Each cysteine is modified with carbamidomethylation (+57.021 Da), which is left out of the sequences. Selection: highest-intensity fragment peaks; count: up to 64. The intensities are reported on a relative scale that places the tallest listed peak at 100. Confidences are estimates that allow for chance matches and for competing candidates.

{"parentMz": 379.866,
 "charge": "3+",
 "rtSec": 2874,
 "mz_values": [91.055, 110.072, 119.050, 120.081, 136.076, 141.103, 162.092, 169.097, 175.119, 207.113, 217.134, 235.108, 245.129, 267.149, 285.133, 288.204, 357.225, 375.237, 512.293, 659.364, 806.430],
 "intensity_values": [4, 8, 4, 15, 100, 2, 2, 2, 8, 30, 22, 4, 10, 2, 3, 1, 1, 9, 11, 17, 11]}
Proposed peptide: YAPFFHSLR
Certainty: 99%
Mods: none
Chemical formula: C56H76N14O12
Intensity explained: 96%
Bond coverage: 7 of 8
Precursor neutral mass: 1136.576 Da
Residues whose order the peaks leave open: Y1-A2
Fragment annotation:
| m/z | ion |
|---|---|
| 110.07 | immonium H |
| 120.08 | immonium F |
| 136.08 | immonium Y |
| 141.10 | int AP-CO |
| 169.10 | int AP |
| 175.12 | y(1) |
| 207.11 | a(2) |
| 217.13 | int PF-CO |
| 235.11 | b(2) |
| 245.13 | int PF |
| 285.13 | int FH |
| 288.20 | y(2) |
| 357.23 | y(3)-H2O |
| 375.24 | y(3) |
| 512.29 | y(4) |
| 659.36 | y(5) |
| 806.43 | y(6) |

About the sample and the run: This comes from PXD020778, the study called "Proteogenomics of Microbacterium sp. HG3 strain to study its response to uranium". The sample derives from Microbacterium sp. Sample conditions: strain: HG3. Proteins were cut into peptides with trypsin. Data were collected on Q Exactive HF.